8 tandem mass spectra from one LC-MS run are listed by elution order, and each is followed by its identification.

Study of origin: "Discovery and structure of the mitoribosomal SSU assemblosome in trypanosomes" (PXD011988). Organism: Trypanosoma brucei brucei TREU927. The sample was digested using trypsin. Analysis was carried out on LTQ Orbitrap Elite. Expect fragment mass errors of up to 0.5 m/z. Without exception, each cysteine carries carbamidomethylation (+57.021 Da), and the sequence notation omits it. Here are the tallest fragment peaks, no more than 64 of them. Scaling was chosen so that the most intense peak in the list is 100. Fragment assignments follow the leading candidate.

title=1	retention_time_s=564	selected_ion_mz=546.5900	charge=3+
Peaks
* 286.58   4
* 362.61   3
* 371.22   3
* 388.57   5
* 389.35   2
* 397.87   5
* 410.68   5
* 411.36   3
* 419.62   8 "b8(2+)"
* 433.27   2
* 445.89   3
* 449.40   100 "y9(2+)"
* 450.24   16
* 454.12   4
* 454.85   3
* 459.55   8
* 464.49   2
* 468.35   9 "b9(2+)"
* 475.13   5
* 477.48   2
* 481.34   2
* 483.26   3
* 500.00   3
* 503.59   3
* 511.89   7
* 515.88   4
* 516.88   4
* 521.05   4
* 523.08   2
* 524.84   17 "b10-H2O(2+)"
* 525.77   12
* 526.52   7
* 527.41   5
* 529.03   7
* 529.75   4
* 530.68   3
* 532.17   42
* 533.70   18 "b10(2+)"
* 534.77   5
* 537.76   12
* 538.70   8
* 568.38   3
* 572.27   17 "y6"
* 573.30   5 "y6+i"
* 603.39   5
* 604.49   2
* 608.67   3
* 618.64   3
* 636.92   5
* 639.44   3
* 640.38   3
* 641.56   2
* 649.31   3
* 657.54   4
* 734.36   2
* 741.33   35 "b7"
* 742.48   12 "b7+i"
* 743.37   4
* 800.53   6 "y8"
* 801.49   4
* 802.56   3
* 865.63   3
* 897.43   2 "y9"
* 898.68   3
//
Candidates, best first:
#1 NTSHEATPPMPSGPSK [good]

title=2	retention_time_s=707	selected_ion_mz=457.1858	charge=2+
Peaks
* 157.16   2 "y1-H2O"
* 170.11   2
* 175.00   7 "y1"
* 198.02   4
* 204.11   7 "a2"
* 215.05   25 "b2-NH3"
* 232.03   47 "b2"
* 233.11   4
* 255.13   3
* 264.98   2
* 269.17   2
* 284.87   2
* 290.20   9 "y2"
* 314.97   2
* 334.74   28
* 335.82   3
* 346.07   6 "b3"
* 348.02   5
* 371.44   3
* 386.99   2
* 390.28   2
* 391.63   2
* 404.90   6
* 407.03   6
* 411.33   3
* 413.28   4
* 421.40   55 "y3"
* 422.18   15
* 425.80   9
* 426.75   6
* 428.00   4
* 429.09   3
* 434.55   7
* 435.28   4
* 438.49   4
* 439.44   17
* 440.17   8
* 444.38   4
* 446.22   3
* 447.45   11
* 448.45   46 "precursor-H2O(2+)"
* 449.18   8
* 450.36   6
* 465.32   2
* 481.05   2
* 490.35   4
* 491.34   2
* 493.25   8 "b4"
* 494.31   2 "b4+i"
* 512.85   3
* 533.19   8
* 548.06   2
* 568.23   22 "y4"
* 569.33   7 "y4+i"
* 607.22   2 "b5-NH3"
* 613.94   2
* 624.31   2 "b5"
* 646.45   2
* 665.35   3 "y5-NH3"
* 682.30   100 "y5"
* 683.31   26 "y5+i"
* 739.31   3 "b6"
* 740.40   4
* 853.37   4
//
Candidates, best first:
#1 ACNFMDR [firm]

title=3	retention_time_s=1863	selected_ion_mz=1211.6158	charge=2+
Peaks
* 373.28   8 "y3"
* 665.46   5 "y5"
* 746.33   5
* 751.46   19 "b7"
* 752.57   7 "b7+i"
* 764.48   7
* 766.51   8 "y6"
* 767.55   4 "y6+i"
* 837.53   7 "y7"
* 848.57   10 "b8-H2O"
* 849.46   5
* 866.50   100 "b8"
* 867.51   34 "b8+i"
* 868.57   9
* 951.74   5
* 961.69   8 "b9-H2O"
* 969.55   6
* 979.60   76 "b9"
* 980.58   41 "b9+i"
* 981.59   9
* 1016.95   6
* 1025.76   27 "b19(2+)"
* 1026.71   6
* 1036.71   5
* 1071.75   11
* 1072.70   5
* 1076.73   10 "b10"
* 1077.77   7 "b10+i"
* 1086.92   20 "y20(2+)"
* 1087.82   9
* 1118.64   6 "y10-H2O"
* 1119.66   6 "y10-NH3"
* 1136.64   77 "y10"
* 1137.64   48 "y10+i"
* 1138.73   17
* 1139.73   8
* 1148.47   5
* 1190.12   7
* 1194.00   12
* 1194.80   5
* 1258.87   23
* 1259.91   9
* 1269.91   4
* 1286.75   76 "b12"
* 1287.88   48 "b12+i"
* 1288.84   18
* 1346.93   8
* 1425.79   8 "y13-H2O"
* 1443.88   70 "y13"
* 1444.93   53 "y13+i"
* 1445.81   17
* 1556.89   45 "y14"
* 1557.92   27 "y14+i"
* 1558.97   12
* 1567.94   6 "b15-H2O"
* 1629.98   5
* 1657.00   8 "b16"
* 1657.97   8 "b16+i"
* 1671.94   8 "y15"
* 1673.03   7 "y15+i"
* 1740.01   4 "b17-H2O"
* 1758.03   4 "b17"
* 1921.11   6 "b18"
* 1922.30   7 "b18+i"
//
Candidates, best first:
#1 LHTAGRDDLPPIPTTATYEPEK [firm]

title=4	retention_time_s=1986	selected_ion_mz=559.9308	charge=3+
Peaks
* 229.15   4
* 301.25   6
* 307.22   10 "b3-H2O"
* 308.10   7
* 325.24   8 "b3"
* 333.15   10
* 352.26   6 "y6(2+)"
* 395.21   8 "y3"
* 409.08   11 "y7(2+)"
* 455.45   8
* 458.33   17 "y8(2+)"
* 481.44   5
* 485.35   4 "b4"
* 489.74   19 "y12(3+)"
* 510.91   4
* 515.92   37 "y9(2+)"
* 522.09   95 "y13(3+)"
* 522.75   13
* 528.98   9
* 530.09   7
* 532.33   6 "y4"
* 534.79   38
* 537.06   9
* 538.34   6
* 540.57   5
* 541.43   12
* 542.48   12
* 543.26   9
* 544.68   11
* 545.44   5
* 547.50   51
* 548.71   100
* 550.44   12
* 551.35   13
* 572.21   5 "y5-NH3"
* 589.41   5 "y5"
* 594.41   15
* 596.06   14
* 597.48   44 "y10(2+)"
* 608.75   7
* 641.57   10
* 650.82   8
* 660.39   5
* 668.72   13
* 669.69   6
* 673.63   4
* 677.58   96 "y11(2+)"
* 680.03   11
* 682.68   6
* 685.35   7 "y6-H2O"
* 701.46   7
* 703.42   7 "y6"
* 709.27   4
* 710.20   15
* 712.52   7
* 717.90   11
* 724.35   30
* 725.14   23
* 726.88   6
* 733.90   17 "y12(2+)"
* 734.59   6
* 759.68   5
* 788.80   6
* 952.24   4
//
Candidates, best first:
#1 NPLCYDVLNGHGYR [firm]

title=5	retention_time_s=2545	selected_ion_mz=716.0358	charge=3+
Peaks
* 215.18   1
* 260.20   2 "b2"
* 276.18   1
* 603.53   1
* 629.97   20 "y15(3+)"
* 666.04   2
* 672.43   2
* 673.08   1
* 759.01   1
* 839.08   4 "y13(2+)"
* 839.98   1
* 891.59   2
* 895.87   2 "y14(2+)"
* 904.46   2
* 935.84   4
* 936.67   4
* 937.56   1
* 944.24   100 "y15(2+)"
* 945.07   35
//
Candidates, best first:
#1 MKPLCWGRPEYPLLETR [good]

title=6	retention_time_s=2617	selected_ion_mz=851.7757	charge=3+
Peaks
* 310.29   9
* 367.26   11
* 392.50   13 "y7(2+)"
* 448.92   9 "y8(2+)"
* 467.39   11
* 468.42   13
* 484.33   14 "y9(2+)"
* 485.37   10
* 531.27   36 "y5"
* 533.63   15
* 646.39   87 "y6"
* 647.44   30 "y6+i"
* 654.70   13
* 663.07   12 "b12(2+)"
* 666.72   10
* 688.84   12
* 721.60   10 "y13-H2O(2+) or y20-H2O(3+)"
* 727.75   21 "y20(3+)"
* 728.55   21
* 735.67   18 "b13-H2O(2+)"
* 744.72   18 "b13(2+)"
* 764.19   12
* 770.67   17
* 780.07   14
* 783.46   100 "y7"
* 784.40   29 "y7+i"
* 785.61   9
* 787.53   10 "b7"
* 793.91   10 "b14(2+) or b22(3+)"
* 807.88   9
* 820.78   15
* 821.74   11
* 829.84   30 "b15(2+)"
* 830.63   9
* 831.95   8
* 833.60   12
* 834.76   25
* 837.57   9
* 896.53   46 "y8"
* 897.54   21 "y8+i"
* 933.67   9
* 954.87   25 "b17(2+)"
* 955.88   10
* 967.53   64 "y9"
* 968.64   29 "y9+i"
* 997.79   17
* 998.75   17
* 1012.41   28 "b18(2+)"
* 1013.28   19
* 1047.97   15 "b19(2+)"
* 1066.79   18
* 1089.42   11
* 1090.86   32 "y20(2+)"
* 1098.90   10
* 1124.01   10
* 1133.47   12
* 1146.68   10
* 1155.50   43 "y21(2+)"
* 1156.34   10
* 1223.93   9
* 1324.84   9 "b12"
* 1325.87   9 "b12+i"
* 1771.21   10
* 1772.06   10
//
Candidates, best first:
#1 MLESGIRPLPETYVALHDATSPR [firm]

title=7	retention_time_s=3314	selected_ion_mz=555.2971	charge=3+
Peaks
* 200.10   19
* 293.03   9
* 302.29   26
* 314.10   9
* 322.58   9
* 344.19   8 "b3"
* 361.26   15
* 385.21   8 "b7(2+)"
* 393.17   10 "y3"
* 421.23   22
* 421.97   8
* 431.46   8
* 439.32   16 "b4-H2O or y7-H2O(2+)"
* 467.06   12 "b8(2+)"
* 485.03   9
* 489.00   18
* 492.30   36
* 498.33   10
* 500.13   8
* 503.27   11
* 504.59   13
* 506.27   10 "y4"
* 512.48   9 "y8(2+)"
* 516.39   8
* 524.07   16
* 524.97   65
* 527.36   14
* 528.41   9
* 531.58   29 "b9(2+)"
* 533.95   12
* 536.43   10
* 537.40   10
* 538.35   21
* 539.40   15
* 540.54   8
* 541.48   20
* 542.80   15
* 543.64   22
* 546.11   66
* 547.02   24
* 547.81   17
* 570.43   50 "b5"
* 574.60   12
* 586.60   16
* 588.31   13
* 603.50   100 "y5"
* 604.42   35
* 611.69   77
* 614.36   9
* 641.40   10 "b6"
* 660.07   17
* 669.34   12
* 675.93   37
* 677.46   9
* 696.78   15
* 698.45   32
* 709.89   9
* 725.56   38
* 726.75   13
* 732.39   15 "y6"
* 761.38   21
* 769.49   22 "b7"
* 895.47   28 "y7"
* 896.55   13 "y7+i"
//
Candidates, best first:
#1 SQQLLAQYEPLAFR [firm]

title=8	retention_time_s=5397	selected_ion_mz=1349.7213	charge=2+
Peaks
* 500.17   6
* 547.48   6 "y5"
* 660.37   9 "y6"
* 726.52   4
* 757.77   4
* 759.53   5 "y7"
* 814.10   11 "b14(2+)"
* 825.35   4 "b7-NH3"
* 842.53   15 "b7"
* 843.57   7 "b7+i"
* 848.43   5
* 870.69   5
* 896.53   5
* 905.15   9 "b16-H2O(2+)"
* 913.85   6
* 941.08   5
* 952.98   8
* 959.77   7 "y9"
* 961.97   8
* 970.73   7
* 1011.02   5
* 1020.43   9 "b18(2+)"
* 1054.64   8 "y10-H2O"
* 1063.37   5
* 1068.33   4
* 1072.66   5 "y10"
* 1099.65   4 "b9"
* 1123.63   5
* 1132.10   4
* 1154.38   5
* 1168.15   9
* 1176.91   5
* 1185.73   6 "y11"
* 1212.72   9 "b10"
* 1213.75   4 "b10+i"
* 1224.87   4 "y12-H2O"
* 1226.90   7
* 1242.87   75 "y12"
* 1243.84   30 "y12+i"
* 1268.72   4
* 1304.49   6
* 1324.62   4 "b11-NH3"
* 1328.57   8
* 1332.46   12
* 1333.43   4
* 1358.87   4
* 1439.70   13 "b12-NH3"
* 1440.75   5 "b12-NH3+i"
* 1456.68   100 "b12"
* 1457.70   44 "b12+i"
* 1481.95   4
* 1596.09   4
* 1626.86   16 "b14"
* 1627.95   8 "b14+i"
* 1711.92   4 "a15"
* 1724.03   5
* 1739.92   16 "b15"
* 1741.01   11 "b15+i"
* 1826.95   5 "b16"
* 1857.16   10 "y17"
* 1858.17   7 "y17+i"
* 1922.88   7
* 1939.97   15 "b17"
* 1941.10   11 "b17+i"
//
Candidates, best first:
#1 NMNVVQRPCIEDGLLSLVLEAVTK [firm]